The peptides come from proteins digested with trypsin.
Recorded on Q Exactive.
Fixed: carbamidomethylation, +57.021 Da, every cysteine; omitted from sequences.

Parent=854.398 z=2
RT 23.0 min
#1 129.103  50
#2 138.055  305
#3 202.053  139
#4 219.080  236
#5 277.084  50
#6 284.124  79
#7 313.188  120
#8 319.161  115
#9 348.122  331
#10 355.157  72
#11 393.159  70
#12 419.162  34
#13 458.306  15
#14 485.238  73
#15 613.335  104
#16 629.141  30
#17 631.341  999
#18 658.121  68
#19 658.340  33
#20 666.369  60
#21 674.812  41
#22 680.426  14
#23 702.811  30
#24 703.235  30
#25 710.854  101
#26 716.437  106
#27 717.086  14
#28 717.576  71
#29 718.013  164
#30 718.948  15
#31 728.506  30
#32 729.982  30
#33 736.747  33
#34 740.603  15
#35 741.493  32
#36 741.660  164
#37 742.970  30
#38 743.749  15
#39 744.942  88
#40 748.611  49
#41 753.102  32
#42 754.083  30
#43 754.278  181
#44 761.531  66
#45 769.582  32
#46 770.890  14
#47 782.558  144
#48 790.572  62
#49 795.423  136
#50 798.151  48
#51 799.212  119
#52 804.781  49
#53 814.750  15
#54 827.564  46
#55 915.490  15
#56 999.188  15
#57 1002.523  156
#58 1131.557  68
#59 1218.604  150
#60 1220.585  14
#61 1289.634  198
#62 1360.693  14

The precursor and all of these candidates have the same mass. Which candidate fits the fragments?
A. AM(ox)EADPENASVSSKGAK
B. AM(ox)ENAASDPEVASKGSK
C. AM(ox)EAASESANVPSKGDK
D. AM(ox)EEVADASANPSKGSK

The answer is C, AM(ox)EAASESANVPSKGDK.

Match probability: 99%
Assigned peaks: {"y_3": 319.161, "y_6": 631.341, "y_9": 915.490, "y_10": 1002.523, "y_11": 1131.557, "y_12": 1218.604, "y_13": 1289.634, "b_2": 219.080, "b_3": 348.122, "b_4": 419.162, "y_1-18": 129.103, "y_6-18": 613.335, "b_3-64": 284.124, "internal-M(ox)E": 277.084, "internal-PSK": 313.188, "internal-PSKGD": 485.238}